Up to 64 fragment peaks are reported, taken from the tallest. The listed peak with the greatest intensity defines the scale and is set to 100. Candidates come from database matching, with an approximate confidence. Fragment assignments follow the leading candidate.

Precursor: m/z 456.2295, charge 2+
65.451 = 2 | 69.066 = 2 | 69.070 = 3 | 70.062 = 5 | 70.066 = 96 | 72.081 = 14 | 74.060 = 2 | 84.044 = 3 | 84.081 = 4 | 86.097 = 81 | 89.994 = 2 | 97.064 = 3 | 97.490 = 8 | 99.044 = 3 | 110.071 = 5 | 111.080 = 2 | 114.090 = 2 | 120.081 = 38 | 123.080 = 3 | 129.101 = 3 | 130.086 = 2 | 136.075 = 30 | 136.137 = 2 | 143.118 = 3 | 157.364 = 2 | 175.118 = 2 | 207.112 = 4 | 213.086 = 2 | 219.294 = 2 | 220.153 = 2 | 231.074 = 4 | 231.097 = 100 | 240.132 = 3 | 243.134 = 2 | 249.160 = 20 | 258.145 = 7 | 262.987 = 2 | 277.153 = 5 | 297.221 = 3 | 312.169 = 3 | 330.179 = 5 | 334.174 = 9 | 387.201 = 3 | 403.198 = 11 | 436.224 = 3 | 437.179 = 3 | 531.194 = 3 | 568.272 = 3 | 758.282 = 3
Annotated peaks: y1 +R = 175.118; b2 +LY = 277.153; b3 +C[Carbamidomethyl] = 437.179; a2 = 249.160; imm L/I = 86.097; imm Y = 136.075
Rank 1: LYC[Carbamidomethyl]SGRR
P(correct): 65%
Runners-up: something unlisted (35%)
Observed mass: 910.444 Da

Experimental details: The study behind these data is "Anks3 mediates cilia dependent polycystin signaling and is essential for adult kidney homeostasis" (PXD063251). Sample origin: Mus musculus. Sample details: strain: Pkd1 flox/flox; Pax8rtTA; TetOCre; material: primary kidney cell culture; extract: anti-Anks3 immunoprecipitate, 75 kDa gel band. Proteins were digested with trypsin. For these measurements the instrument was Q Exactive Plus.